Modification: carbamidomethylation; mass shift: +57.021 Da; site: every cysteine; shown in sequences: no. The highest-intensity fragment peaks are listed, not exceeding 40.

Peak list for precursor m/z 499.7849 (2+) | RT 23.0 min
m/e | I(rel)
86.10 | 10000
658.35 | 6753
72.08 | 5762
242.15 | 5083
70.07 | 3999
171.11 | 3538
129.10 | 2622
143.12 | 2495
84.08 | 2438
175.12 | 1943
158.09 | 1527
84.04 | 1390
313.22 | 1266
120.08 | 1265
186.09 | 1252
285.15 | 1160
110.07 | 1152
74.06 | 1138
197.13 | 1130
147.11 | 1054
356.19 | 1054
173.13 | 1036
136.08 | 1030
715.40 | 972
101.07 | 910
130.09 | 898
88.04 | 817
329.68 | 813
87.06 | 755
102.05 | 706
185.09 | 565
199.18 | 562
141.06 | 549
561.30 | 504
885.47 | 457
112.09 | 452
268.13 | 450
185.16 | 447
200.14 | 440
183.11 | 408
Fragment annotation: {"y1 +R": 175.12, "y5": 561.30, "y6 +P": 658.35, "y6(2+)": 329.68, "y9 +GAV": 885.47, "b2 +LG": 171.11, "b3 +A": 242.15, "y1-NH3": 158.09, "y3-NH3": 356.19, "a2": 143.12, "int(PS)": 185.09, "int(VP)": 197.13, "immonium P": 70.07, "immonium V": 72.08, "immonium T": 74.06, "immonium L/I": 86.10, "immonium R-NH3": 112.09}
First choice: LGAVPSTPTR
Match confidence: firm, 99%
Theoretical neutral mass: 997.5556 Da
Cleavages seen: 6 of 9
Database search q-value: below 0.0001
Order not fixed by the main ion series: S6-T9

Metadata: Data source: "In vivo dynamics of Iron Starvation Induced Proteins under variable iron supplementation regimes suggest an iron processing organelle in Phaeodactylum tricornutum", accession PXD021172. The biological source of the sample is Phaeodactylum tricornutum. Sample conditions: material: cells. Protein digestion was performed with trypsin. Acquisition instrument: Q Exactive Plus.